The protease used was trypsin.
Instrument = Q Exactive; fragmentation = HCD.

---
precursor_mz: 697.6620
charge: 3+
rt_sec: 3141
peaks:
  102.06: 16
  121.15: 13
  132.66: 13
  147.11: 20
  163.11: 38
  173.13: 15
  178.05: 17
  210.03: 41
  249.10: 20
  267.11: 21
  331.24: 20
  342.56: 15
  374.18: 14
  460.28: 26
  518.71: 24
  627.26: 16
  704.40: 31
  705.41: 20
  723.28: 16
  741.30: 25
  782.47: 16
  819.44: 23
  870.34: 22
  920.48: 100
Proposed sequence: EHC(+57.02)SINETTVTDMLELAK - confident, 99%
Molecular formula: C86H143N23O33S2
Theoretical neutral mass: 2089.9660 Da
Precursor error: -0.9 ppm
Backbone bonds with an ion: 10 of 17
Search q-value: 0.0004
Neutral mass: 2089.964 Da
Fragment ions:
- y1, 147.11
- y3, 331.24
- y4, 460.28
- y6, 704.40
- y7, 819.44
- y8, 920.48
- b2, 267.11
- b5, 627.26
- b6, 741.30
- b7, 870.34
- b2-18, 249.10
- b6-18, 723.28
- a1, 102.06
- int MLE, 374.18